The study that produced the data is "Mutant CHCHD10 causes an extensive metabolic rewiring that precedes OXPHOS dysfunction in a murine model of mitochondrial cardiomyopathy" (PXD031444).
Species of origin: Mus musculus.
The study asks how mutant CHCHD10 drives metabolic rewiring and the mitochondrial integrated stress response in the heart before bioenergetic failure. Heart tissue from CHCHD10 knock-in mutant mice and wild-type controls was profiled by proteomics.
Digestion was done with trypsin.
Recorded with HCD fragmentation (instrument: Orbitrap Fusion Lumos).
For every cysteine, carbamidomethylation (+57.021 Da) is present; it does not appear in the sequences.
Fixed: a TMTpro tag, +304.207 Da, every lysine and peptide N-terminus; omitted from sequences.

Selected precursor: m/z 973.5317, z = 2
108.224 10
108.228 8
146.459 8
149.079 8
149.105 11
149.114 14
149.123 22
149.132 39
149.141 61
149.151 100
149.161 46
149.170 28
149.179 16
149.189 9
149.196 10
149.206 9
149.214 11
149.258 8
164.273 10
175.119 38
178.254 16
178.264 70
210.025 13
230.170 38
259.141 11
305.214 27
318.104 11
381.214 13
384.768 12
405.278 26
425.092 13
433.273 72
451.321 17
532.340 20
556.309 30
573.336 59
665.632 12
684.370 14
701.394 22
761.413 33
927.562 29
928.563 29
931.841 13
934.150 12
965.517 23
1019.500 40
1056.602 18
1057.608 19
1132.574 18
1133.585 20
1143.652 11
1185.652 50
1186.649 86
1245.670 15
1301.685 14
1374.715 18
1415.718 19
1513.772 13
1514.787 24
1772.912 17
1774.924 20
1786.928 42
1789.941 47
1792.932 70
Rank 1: QVNDEELLQPSLTR [0.99]
PTMs: only the fixed ones; Chemical formula: C77[13C]7H141N21[15N]2O29; Monoisotopic mass: 1945.0441 Da; Mass error: +2.4 ppm; Explained intensity: 36%; Protein's organism: Mus musculus; Order not fixed by the main ion series: N3-D4, P10-T13
Assigned peaks: y_1 175.119 | y_2-NH3 259.141 | whole tag 305.214 | a_1 405.278 | b_1 433.273 | b_2 532.340 | y_5-NH3 556.309 | y_5 573.336 | y_6-NH3 684.370 | y_6 701.394 | b_4 761.413 | y_8 927.562 | y_8 13C 928.563 | b_6 1019.500 | y_9 1056.602 | y_9 13C 1057.608 | b_7 1132.574 | b_7 13C 1133.585 | y_10 1185.652 | b_8 1245.670 | y_13 1513.772